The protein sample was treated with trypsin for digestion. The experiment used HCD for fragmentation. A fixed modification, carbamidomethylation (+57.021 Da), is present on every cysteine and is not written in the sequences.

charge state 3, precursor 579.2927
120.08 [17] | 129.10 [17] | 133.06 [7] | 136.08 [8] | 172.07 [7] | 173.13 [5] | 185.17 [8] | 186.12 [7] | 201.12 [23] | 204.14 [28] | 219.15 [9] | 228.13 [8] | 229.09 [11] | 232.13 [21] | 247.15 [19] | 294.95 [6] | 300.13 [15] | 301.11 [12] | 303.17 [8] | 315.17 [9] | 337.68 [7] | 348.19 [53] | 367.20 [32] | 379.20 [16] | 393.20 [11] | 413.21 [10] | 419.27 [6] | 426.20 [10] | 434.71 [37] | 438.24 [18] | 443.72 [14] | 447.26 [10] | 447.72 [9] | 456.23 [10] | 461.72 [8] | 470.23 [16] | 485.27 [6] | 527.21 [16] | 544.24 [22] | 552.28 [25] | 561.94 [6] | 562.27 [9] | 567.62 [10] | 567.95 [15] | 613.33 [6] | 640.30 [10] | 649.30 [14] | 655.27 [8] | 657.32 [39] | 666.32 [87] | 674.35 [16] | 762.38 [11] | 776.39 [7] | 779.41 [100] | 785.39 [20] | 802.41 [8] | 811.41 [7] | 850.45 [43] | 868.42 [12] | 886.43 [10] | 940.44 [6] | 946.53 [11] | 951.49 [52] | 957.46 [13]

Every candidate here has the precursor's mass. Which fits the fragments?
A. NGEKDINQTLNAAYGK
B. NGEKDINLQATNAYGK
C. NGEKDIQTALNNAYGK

C
Matched b and y ions stand at 8 for A, 9 for B and 18 for C.

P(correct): 0.99
Annotation: 129.10: y1-H2O+, 136.08: Imm-Y, 172.07: b2+, 186.12: y2-H2O+, 204.14: y2+, 228.13: int(LN), 229.09: int(NN), 300.13: int(NNA), 301.11: b3+, 315.17: int(GEK), 367.20: y3+, 393.20: b7++, 434.71: b8-H2O++, 438.24: y4+, 443.72: b8++, 470.23: b9-H2O++, 485.27: int(KDIQ), 527.21: b5-NH3+, 544.24: b5+, 552.28: y5+, 640.30: b6-NH3+, 649.30: y6-NH3+, 657.32: b6+, 666.32: y6+, 762.38: y7-NH3+, 779.41: y7+, 785.39: b7+, 802.41: y15-H2O++, 811.41: y15++, 850.45: y8+, 868.42: b8-H2O+, 886.43: b8+, 940.44: b9-NH3+, 951.49: y9+, 957.46: b9+